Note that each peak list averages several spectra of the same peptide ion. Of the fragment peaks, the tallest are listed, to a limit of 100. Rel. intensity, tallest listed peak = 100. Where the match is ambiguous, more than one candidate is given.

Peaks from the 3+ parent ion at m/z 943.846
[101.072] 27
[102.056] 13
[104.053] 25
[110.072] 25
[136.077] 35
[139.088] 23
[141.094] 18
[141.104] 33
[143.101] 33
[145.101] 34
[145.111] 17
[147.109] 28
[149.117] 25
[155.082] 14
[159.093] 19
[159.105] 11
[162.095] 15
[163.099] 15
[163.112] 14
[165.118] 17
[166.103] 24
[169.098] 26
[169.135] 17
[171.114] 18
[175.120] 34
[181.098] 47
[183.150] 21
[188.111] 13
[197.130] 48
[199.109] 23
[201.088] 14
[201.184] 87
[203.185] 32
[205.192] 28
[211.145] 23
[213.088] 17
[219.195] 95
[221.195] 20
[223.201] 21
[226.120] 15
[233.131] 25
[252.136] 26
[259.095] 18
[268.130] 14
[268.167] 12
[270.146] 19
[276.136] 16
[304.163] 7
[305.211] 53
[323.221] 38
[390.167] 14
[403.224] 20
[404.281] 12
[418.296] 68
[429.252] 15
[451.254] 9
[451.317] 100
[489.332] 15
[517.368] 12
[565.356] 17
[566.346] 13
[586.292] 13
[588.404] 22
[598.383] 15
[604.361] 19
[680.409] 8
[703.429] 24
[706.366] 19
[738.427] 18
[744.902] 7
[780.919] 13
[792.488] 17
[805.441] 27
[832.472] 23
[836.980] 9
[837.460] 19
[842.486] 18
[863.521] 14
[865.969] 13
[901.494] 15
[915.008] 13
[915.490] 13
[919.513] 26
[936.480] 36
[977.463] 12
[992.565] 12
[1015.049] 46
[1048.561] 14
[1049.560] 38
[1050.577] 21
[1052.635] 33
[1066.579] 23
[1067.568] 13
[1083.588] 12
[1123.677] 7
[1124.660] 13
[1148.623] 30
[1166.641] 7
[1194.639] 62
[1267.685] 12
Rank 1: [iTRAQ8plex]-LAVDESFQPTAVGFAEALNNK[iTRAQ8plex]
ID confidence: almost certain
Modified residues: an iTRAQ 8-plex tag on the N-terminus and an iTRAQ 8-plex tag on K21; Bond coverage: 14 of 20; Protein: Acid stress chaperone HdeA (hdeA, P0AES9); Species: Escherichia coli; Order not shown by the fragments: P9-V12, G13-A15, L18-N19
Ions assigned:
mz,ion
451.317,y1
418.296,b1
1194.639,b8
305.211,cleaved tag
101.072,immonium Q
919.513,b6
703.429,b4
832.472,b5
1066.579,b7
588.404,b3
565.356,y2
792.488,y4
489.332,b2
901.494,b6-H2O
1048.561,b7-H2O
863.521,y5
102.056,immonium E
1067.568,b7 13C
992.565,y6
1267.685,y9
1166.641,a8

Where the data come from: Origin (species): Escherichia coli. Fragmented using HCD.